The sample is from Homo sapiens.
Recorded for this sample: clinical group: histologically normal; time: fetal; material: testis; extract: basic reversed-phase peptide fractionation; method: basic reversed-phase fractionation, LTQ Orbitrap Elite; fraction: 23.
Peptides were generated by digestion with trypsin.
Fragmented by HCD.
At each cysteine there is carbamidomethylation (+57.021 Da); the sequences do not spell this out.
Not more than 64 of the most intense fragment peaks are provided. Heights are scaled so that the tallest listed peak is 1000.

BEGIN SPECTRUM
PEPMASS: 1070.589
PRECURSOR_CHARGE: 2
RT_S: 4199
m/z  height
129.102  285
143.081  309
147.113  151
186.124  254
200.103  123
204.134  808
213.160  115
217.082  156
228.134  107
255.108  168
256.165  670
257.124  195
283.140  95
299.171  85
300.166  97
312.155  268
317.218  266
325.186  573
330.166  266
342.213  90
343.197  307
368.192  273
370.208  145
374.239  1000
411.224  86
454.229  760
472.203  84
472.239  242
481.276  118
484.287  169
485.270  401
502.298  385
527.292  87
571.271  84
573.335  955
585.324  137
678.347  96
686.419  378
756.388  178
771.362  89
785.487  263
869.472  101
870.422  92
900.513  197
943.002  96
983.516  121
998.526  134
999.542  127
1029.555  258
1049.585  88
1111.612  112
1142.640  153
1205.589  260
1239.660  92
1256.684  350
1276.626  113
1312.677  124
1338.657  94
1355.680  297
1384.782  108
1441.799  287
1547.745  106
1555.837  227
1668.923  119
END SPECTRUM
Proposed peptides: {"[+43.0058]-VISELNGKNIEDVIAQGIGK": 0.99}
Modified residues: carbamylation on the N-terminus | Chemical formula: C92H158N26O32 | Theoretical neutral mass: 2139.1535 Da | Share of listed intensity explained: 85% | Bond coverage: 19 of 19 | From protein: Large ribosomal subunit protein P2 (RPLP2, P05387) | Protein positions: 42-61 | Precursor neutral mass: 2139.163 Da | Residues the ladder does not order: none
Peak identities: 147.113: y1, 204.134: y2, 317.218: y3, 374.239: y4, 502.298: y5, 573.335: y6, 686.419: y7, 785.487: y8, 900.513: y9, 1029.555: y10, 1142.640: y11, 1256.684: y12, 1384.782: y13, 1441.799: y14, 1555.837: y15, 1668.923: y16, 943.002: y18^2, 999.542: y19^2, 143.081: b1, 256.165: b2, 343.197: b3, 472.239: b4, 585.324: b5, 756.388: b7, 998.526: b9, 1111.612: b10, 1355.680: b12, 678.347: b12^2, 129.102: y1-H2O, 186.124: y2-H2O, 485.270: y5-NH3, 1239.660: y12-NH3, 325.186: b3-H2O, 454.229: b4-H2O, 1338.657: b12-NH3, 200.103: internal-AQ, 213.160: internal-VI, 217.082: internal-SE, 228.134: internal-LN, 257.124: internal-AQG, 299.171: internal-QGI, 300.166: internal-NGK, 312.155: internal-ISE-H2O, 330.166: internal-ISE, 370.208: internal-IAQG, 472.203: internal-NIED